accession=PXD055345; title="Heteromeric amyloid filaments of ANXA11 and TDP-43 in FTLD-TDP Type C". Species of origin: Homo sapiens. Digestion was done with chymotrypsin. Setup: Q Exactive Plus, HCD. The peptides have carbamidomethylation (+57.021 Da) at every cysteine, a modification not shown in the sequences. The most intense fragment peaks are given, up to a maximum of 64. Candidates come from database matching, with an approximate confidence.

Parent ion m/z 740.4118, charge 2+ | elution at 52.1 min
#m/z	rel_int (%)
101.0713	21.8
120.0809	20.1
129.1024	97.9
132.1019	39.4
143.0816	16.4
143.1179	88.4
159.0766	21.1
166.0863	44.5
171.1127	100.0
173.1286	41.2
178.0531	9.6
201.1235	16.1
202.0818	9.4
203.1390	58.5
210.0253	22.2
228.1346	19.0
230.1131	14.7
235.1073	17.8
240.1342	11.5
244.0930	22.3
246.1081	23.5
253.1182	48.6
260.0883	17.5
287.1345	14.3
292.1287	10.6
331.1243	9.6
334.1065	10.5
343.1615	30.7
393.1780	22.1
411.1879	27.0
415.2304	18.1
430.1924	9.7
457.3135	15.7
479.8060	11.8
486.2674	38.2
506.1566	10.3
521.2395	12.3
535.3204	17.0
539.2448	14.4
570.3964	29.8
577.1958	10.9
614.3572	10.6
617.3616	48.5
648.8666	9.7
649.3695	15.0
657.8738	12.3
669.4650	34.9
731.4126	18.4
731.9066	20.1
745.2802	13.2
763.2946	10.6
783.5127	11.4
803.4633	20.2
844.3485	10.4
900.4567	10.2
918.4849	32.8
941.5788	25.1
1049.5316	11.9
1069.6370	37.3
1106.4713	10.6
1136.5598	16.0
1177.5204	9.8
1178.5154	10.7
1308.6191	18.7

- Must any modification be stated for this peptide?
  No, there is none to report.

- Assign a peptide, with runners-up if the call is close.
  SLKKIVNSAQTGSF, probability 99%

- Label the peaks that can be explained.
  {"imm(Q)": 101.0713, "imm(F)": 120.0809, "y1": 166.0863, "a2": 173.1286, "b2": 201.1235, "y2-H2O": 235.1073, "int. TGS": 246.1081, "y2": 253.1182, "int. SAQ": 287.1345, "y3-H2O": 292.1287, "y4-H2O": 393.1780, "y4": 411.1879, "b4": 457.3135, "y5-H2O": 521.2395, "b10^2": 535.3204, "y5": 539.2448, "b5": 570.3964, "b12^2": 614.3572, "b13-H2O^2": 648.8666, "b13-H2O^2 13C": 649.3695, "b13^2": 657.8738, "b6": 669.4650, "prec-H2O^2": 731.4126, "b7": 783.5127, "b9": 941.5788, "b10": 1069.6370}